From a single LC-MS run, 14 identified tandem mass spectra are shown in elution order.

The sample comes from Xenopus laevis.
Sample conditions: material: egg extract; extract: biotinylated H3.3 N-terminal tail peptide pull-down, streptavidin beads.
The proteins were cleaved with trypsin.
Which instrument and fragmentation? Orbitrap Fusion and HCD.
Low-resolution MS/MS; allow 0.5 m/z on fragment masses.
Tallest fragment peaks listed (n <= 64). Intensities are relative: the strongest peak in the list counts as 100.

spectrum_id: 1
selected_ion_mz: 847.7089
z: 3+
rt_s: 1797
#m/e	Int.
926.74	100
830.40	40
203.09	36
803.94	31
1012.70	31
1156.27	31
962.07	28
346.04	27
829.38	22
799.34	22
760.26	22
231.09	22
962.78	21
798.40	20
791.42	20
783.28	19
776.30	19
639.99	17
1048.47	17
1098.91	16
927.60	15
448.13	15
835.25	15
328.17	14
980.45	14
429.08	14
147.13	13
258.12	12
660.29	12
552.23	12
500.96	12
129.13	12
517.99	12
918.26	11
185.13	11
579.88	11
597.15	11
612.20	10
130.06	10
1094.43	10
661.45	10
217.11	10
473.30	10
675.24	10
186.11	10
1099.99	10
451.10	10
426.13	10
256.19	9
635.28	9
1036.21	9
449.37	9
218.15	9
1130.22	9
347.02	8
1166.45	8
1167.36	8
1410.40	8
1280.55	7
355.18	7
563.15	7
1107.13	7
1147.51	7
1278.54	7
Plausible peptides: {"TEDTATAPSTSADKADGMDIDTEAK": "confident"}
Formula: C101H165N27O47S
Assigned peaks: 147.13 is y_1 +K; 448.13 is y_4 +TEA; 563.15 is y_5 +D; 791.42 is y_7 +DI; 1094.43 is y_10 +DGM; 926.74 is y_18^2; 962.07 is y_19^2 +A; 1012.70 is y_20^2 +T; 1048.47 is y_21^2 +A; 1098.91 is y_22^2 +T; 1156.27 is y_23^2 +D; 231.09 is b_2 +TE; 346.04 is b_3 +D; 517.99 is b_5 +TA; 129.13 is y_1-18; 328.17 is b_3-18; 429.08 is b_4-18; 203.09 is a_2

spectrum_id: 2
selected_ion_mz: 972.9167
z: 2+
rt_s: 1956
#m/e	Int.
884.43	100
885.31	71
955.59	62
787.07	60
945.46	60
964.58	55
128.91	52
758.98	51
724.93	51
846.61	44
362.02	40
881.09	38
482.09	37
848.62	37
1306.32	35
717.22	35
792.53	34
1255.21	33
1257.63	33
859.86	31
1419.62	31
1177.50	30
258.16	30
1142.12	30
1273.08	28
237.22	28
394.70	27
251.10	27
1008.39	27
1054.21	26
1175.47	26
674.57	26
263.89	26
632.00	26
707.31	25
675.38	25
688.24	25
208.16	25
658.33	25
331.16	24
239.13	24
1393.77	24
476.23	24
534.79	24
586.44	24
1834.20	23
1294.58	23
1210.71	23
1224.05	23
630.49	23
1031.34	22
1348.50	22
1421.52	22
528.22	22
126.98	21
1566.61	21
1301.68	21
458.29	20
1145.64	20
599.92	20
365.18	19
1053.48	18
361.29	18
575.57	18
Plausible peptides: {"YSQFDESGFPTHDTEGK": "probable"}
Formula: C85H117N21O32
Assigned peaks: 787.07 is y_7; 884.43 is y_8 +P; 1031.34 is y_9 +F; 1175.47 is y_11 +SG; 1419.62 is y_13 +DE; 1566.61 is y_14 +F; 251.10 is b_2 +YS; 361.29 is b_3-18; 362.02 is b_3-17; 885.31 is y_8 13C

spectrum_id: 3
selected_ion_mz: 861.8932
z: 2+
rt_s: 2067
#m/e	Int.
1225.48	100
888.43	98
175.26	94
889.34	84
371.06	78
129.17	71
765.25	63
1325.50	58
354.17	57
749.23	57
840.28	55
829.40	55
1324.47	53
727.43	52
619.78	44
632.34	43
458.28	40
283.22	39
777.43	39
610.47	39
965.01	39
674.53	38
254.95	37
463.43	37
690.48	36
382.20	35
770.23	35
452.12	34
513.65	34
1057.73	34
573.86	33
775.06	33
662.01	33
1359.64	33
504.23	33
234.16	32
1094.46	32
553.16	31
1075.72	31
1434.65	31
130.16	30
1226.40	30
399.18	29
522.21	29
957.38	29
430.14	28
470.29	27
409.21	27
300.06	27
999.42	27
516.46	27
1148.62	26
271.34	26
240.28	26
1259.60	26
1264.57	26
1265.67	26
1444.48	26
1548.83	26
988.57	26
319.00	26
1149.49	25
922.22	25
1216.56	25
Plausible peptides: {"AGGNVVMEEACASQAASK": "confident"}
Formula: C68H115N21O27S2
Assigned peaks: 234.16 is y_2 +SK; 504.23 is y_5 +QAA; 662.01 is y_7 +AS; 765.25 is y_8 +C; 1094.46 is y_11 +EEA; 1225.48 is y_12 +M; 1324.47 is y_13 +V; 129.17 is b_2 +AG; 300.06 is b_4 +GN; 399.18 is b_5 +V; 470.29 is a_6; 1226.40 is y_12 13C

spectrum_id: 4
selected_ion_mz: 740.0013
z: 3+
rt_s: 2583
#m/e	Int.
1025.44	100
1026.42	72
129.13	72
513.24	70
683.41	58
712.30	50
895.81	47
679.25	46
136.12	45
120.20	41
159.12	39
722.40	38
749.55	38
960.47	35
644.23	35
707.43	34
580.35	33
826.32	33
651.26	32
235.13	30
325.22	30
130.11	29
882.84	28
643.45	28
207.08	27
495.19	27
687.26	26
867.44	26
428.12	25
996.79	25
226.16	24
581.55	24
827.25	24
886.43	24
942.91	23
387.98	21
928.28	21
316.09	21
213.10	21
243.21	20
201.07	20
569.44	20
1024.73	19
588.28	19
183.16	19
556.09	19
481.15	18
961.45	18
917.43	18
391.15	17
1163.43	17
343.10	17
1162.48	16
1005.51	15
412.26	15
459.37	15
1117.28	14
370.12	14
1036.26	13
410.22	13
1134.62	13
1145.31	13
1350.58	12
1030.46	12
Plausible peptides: {"FSVEEEFPDLSAHNNHM[Oxidation]AK": "confident"}
Formula: C96H140N26O33S
Assigned peaks: 183.16 is y_3^2 +M[Oxidation]AK; 867.44 is y_7; 1025.44 is y_9 +SA; 513.24 is y_9^2; 1350.58 is y_12 +PDL; 749.55 is y_13^2 +F; 942.91 is y_16^2 +EEE; 235.13 is b_2 +FS; 129.13 is y_1-18; 201.07 is y_2-17; 712.30 is y_6-18; 316.09 is b_3-18; 588.28 is b_10-18^2; 207.08 is a_2; 1036.26 is y_18^2 or b_18^2; 120.20 is immonium F; 1026.42 is y_9 13C

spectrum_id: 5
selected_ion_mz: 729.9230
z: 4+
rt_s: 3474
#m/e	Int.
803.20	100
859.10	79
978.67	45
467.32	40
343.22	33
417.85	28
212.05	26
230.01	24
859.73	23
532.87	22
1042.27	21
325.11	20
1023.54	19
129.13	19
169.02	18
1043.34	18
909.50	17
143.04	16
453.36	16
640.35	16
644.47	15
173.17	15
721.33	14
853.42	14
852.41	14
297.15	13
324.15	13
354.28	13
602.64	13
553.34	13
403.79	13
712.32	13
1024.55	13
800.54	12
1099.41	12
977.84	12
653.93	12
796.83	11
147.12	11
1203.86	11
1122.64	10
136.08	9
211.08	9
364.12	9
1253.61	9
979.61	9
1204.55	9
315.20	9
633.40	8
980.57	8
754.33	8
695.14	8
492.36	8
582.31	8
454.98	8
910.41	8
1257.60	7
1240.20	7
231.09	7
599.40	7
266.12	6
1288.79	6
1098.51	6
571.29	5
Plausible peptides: {"AASIPAPLIKPVVFAGKDVTEPVKGFHK": "probable"}
Formula: C138H222N34O35
Assigned peaks: 147.12 is y_1 +K; 571.29 is y_10^2; 977.84 is y_18^2; 1042.27 is y_19^2 +K; 695.14 is y_19^3; 1098.51 is y_20^2 +I; 1203.86 is y_22^2 +PL; 803.20 is y_22^3; 859.10 is y_24^3 +PA; 143.04 is b_2 +AA; 230.01 is b_3 +S; 343.22 is b_4 +I; 721.33 is b_8; 417.85 is b_9^2 +I; 1257.60 is b_13; 266.12 is y_2-18; 599.40 is y_5-17; 212.05 is b_3-18; 325.11 is b_4-18

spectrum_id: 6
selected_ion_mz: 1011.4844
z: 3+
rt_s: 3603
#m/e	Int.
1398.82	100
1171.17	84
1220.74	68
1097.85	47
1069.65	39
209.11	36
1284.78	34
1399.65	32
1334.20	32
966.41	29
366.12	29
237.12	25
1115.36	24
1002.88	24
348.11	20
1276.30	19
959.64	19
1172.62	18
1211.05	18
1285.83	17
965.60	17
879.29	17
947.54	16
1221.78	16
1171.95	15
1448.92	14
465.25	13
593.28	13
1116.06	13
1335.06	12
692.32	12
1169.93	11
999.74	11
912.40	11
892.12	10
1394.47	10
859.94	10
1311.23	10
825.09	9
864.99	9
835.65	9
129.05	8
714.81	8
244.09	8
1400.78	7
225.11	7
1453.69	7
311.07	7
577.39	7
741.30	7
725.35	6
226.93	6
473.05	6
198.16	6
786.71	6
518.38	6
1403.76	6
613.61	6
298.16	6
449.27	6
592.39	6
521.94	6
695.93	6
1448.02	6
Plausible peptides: {"HVEVQVFGDQHGNAVYLFERDCSVQR": "probable"}
Formula: C132H198N40O41S
Assigned peaks: 592.39 is y_5; 1097.85 is y_19^2; 1171.17 is y_20^2 +F; 1220.74 is y_21^2 +V; 1284.78 is y_22^2 +Q; 1334.20 is y_23^2 +V; 1398.82 is y_24^2 +E; 1448.02 is y_25^2 +V; 237.12 is b_2 +HV; 366.12 is b_3 +E; 465.25 is b_4 +V; 593.28 is b_5 +Q; 692.32 is b_6 +V; 348.11 is b_3-18; 209.11 is a_2; 879.29 is y_15^2 or b_8-17; 947.54 is y_16^2 or b_17^2

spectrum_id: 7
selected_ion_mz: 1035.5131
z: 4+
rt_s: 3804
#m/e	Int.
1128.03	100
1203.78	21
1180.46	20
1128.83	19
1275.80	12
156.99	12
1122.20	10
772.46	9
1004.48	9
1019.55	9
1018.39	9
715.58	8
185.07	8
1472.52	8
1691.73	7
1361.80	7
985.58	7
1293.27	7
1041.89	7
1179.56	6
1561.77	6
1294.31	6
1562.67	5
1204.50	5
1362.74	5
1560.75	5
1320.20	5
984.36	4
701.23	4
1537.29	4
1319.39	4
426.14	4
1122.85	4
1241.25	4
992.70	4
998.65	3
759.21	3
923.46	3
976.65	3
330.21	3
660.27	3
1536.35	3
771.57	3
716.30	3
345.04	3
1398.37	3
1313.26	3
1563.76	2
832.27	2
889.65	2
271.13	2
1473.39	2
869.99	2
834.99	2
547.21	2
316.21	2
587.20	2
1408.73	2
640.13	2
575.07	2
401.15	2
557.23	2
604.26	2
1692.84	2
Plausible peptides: {"AIMSEAGVPVIEGYHGDDQSDQHLKEQAGRIGYPVMIK": "probable"}
Formula: C180H284N50O58S2
Assigned peaks: 1204.50 is y_11; 1293.27 is y_23^2; 1361.80 is y_24^2 +H; 1536.35 is y_27^2 +EGY; 1128.03 is y_30^3 +PVI; 185.07 is b_2 +AI; 316.21 is b_3 +M; 660.27 is b_7; 759.21 is b_8 +V; 985.58 is b_19^2; 1275.80 is b_24^2; 156.99 is a_2

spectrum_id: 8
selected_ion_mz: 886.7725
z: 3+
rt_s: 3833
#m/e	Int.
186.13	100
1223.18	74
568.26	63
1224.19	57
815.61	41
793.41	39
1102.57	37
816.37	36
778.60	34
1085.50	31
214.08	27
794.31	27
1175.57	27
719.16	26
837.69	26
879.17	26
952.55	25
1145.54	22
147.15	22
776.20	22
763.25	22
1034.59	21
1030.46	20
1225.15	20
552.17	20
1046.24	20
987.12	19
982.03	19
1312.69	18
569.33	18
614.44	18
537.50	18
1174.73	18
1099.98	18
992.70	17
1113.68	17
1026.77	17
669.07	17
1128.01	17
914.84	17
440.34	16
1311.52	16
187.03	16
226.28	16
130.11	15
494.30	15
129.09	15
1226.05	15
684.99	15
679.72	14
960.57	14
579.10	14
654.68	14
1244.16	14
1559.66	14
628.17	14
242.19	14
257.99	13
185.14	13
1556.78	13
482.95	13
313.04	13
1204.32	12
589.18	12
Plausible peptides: {"NVPSGLEEYNPFSDSQTPQPPKVK": "probable"}
Formula: C118H180N30O40 | From protein: Secretory carrier-associated membrane protein (scamp1.L, A0A1L8I262)
Assigned peaks: 147.15 is y_1 +K; 793.41 is y_7; 1311.52 is y_12; 778.60 is y_14^2 +PF; 654.68 is y_17^3 +EYN; 1102.57 is y_19^2 +LE; 1174.73 is y_21^2 +SG; 1223.18 is y_22^2 +P; 815.61 is y_22^3; 214.08 is b_2 +NV; 129.09 is y_1-18; 130.11 is y_1-17; 186.13 is a_2; 568.26 is y_5 or b_6; 1046.24 is y_18^2 or b_19^2; 1085.50 is b_20-18^2 or b_10-18

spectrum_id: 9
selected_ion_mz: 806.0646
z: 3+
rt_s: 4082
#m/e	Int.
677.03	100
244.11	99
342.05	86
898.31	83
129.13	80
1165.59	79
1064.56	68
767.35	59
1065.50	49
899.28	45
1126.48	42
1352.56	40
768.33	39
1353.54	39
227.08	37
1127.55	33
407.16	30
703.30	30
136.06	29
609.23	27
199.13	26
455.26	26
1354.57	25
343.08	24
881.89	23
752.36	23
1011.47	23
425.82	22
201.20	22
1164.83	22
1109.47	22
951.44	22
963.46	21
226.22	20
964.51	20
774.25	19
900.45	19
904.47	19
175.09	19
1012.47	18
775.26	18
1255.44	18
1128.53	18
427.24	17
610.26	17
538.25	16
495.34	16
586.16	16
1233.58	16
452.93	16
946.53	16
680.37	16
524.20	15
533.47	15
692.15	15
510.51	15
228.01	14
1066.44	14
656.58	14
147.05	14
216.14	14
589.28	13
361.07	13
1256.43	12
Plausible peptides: {"LKSKYDDITPEDIMSAAMYPK": "confident"}
Formula: C107H170N24O35S2 | From protein: Pyruvate carboxylase (LOC108715122, A0A1L8GCZ4)
Assigned peaks: 147.05 is y_1 +K; 244.11 is y_2 +P; 407.16 is y_3 +Y; 538.25 is y_4 +M; 609.23 is y_5 +A; 680.37 is y_6 +A; 767.35 is y_7 +S; 898.31 is y_8 +M; 1011.47 is y_9 +I; 1126.48 is y_10 +D; 1255.44 is y_11 +E; 1352.56 is y_12 +P; 677.03 is y_12^2; 425.82 is b_7^2; 963.46 is b_8 +I; 1064.56 is b_9 +T; 703.30 is b_12^2 +PED; 904.47 is b_16^2; 129.13 is y_1-18; 227.08 is y_2-17; 1109.47 is y_10-17; 946.53 is b_8-17; 136.06 is immonium Y; 899.28 is y_8 13C; 1012.47 is y_9 13C; 1065.50 is b_9 13C; 1127.55 is y_10 13C; 1256.43 is y_11 13C; 1353.54 is y_12 13C

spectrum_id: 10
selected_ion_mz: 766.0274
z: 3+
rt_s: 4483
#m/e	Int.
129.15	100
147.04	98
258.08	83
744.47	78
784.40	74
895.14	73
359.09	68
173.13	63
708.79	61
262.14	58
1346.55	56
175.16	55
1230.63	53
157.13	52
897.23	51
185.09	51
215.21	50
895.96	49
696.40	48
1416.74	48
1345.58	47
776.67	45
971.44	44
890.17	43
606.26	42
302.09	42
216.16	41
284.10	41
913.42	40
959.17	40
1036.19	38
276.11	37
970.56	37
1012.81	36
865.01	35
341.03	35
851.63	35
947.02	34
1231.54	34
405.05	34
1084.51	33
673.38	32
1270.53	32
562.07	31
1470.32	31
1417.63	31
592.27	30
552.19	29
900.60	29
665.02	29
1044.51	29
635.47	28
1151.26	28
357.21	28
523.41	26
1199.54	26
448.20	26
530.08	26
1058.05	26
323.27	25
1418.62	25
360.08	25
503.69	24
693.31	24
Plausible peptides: {"SSTTMSTLAADGEFLHELEEK": "confident"}
Formula: C97H154N24O38S | From protein: Nuclear pore complex protein Nup155 (nup155.L, Q7ZWL0)
Assigned peaks: 147.04 is y_1 +K; 405.05 is y_3 +EE; 784.40 is y_6 +HEL; 1044.51 is y_8 +FL; 1230.63 is y_10 +GE; 1345.58 is y_11 +D; 673.38 is y_11^2; 1416.74 is y_12 +A; 708.79 is y_12^2; 744.47 is y_13^2 +A; 851.63 is y_15^2 +TL; 895.14 is y_16^2 +S; 175.16 is b_2 +SS; 696.40 is b_7; 890.17 is b_17^2; 129.15 is y_1-18; 276.11 is y_2 or b_3; 1231.54 is y_10 13C; 1417.63 is y_12 13C

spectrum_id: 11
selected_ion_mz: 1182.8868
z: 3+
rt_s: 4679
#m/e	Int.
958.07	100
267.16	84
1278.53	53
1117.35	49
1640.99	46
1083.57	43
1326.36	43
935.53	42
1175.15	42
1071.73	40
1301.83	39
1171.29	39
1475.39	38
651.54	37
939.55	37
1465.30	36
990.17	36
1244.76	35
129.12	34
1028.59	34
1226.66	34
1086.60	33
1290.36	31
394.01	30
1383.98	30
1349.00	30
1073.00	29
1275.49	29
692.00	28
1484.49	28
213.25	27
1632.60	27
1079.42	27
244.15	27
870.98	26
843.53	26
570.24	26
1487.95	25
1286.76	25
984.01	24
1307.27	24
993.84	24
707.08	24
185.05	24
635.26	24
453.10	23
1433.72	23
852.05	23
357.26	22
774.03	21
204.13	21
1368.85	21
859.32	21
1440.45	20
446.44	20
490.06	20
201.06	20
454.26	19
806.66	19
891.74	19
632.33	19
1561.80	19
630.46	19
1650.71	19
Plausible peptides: {"HEWQTNTYDDINDPCNLADKLGGNTVVSLEGK": "probable"}
Formula: C151H232N42O55S | From protein: Cofilin-1-B (cfl1-b, P45593)
Assigned peaks: 204.13 is y_2 +GK; 446.44 is y_4 +LE; 632.33 is y_6 +VS; 1301.83 is y_13; 651.54 is y_13^2; 1487.95 is y_15 +AD; 958.07 is y_19^2; 1073.00 is y_21^2 +ND; 1640.99 is y_30^2; 267.16 is b_2 +HE; 453.10 is b_3 +W; 1290.36 is b_10; 1632.60 is b_13 +IND; 939.55 is b_25^3; 129.12 is y_1-18; 1349.00 is b_24-18^2

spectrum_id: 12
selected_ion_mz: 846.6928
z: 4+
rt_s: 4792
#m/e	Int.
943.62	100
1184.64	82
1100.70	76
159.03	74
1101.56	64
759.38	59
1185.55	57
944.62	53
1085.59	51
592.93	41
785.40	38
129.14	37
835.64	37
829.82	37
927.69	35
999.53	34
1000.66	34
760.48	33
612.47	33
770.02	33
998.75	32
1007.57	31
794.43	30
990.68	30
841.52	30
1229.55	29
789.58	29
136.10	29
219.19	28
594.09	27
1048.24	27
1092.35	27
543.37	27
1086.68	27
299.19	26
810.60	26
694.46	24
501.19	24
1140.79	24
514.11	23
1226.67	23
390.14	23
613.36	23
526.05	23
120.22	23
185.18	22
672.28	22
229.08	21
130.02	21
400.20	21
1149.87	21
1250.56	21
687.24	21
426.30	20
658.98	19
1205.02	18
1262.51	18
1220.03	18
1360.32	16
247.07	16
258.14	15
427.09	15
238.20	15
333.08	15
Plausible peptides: {"KTAVLVFPASAVWQGLQVQVGCHSDDLGSKDK": "probable"}
Formula: C150H239N41O46S | From protein: TRPM8 channel-associated factor homolog (LOC108711268, A0A1L8GZZ1)
Assigned peaks: 390.14 is y_3 +KDK; 794.43 is y_15^2; 943.62 is y_18^2 +GLQ; 1007.57 is y_19^2 +Q; 672.28 is y_19^3; 1100.70 is y_20^2 +W; 1149.87 is y_21^2 +V; 1229.55 is y_23^2 +SA; 400.20 is b_4; 612.47 is b_6 +LV; 759.38 is b_7 +F; 927.69 is b_9 +PA; 1085.59 is b_11 +SA; 543.37 is b_11^2; 1184.64 is b_12 +V; 592.93 is b_12^2; 129.14 is y_1-18; 1360.32 is b_26-18^2 or y_13; 120.22 is immonium F; 159.03 is immonium W; 760.48 is b_7 13C; 1086.68 is b_11 13C

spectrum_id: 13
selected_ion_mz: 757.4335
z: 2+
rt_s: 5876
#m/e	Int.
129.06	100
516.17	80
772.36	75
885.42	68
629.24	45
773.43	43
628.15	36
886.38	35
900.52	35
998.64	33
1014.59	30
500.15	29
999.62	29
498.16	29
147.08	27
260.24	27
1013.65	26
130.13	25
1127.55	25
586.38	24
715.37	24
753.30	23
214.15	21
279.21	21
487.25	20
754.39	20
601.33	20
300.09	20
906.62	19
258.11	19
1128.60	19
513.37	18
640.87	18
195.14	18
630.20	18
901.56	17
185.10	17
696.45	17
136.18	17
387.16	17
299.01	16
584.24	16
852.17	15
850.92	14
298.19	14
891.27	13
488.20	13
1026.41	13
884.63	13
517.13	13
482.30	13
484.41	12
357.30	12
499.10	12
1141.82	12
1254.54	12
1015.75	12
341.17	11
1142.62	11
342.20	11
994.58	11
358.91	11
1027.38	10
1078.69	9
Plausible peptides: {"[Gln->pyro-Glu]-QFKEILGEVNLLK": "confident"}
Formula: C71H116N16O20
Assigned peaks: 147.08 is y_1 +K; 260.24 is y_2 +L; 487.25 is y_4 +NL; 586.38 is y_5 +V; 715.37 is y_6 +E; 772.36 is y_7 +G; 885.42 is y_8 +L; 998.64 is y_9 +I; 1127.55 is y_10 +E; 387.16 is b_3 +[Gln->pyro-Glu]-QFK; 516.17 is b_4 +E; 629.24 is b_5 +I; 1254.54 is b_11; 129.06 is y_1-18; 498.16 is b_4-18; 601.33 is a_5; 628.15 is y_11^2 or b_11^2; 517.13 is b_4 13C; 630.20 is b_5 13C; 773.43 is y_7 13C; 886.38 is y_8 13C; 1128.60 is y_10 13C

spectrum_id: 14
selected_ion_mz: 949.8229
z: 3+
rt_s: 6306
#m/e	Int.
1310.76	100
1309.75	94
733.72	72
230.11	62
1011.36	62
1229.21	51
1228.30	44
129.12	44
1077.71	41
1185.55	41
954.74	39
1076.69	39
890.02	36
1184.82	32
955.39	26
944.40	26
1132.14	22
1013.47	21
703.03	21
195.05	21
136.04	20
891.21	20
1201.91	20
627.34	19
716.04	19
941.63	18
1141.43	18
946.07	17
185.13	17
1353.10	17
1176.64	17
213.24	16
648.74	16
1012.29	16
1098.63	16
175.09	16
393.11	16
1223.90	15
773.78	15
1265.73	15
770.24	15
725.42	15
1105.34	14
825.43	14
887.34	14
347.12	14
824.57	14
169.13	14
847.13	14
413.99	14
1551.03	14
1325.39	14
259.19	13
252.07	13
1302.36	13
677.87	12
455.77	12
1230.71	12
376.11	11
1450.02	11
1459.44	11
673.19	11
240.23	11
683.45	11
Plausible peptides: {"TQYSSEMLESLLPGIRDLSLQPVDR": "probable"}
Formula: C123H203N33O42S
Assigned peaks: 175.09 is y_1 +R; 195.05 is y_3^2 +VD; 733.72 is y_13^2; 890.02 is y_16^2 +SLL; 954.74 is y_17^2 +E; 1011.36 is y_18^2 +L; 1076.69 is y_19^2 +M; 1141.43 is y_20^2 +E; 1184.82 is y_21^2 +S; 1228.30 is y_22^2 +S; 1309.75 is y_23^2 +Y; 230.11 is b_2 +TQ; 393.11 is b_3 +Y; 825.43 is b_15^2; 1132.14 is y_20-18^2; 376.11 is b_3-17; 136.04 is immonium Y